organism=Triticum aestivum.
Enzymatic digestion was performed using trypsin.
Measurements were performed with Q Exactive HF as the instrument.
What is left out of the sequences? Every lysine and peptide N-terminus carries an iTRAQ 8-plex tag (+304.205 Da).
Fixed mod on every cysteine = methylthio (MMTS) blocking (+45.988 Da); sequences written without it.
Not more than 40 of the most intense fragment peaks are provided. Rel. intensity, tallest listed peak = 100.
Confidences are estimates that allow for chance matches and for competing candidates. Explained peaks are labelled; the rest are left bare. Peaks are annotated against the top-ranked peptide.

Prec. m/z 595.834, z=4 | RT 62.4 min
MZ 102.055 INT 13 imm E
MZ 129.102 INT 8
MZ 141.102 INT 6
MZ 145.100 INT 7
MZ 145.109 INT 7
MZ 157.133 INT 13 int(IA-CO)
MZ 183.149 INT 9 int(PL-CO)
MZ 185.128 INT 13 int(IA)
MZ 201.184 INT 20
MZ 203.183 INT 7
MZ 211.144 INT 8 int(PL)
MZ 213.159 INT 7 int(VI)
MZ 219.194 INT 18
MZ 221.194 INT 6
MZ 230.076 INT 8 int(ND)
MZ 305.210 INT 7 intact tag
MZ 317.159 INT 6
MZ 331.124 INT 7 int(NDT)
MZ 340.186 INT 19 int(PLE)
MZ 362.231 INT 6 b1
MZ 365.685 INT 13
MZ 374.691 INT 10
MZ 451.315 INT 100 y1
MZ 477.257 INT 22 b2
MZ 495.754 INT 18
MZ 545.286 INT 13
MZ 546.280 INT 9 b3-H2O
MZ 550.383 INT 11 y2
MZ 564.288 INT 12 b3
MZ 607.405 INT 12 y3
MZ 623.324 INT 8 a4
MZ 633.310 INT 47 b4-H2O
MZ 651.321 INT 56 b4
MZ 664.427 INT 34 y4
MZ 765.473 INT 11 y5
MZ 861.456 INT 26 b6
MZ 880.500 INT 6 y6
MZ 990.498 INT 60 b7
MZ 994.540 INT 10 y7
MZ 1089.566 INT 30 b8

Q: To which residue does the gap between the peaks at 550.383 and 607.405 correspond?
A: gap=57.022; residue=glycine (G); residue mass=57.021

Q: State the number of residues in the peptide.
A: The peptide is 18 residues long.

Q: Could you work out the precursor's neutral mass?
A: Neutral mass = 4 × (m/z − 1.00728) = 2379.307 Da.

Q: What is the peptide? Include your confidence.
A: {"GDSSPLEVIAINDTGGVK": "almost certain"}

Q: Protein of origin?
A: Glyceraldehyde-3-phosphate dehydrogenase (CFC21_017810, A0A9R1J303), residues 88 to 105; number of other genes with the same peptide: 2.